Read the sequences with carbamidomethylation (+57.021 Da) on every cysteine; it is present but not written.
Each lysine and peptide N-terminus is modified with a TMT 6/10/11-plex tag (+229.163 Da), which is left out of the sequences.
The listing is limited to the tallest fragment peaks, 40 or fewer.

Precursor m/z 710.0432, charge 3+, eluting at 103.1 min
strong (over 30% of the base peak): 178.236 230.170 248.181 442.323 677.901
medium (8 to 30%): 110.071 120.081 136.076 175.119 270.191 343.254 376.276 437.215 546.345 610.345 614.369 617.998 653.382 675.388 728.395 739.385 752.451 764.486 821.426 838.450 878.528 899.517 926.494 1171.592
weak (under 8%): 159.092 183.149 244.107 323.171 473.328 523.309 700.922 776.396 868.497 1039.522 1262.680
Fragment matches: y1 +K at 376.276; y2 +M[Oxidation] at 523.309; y3 +S at 610.345; y4 +E at 739.385; b1 +I at 343.254; b2 +V at 442.323; b5 +PPQ at 764.486; b6 +N at 878.528; y3-CH4SO at 546.345; y4-CH4SO at 675.388; y5-CH4SO at 838.450; y7-CH4SO at 1039.522; internal PPQ at 323.171; internal PPQN at 437.215; immonium F at 120.081; immonium Y at 136.076; whole tag at 230.170
Ranked matches:
- IVPPQNFSNYESM[Oxidation]K (99%)
Formula: C90[13C]8H152N20[15N]2O28S
Matched intensity: 46%
Bonds covered: 8 of 13
From protein: medium-chain acyl-CoA ligase (ACSM3, A0ABI7Z2V9)
Location: 34-47
Protein's organism: Felis catus
Precursor neutral mass: 2127.108 Da

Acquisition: Material from Felis catus was analysed. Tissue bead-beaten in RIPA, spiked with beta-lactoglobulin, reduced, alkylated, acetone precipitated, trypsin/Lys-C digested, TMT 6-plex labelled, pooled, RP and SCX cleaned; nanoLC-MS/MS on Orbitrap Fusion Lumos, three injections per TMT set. The sample: material: kidney medulla. The protease here was trypsin. Data were collected on Orbitrap Fusion Lumos.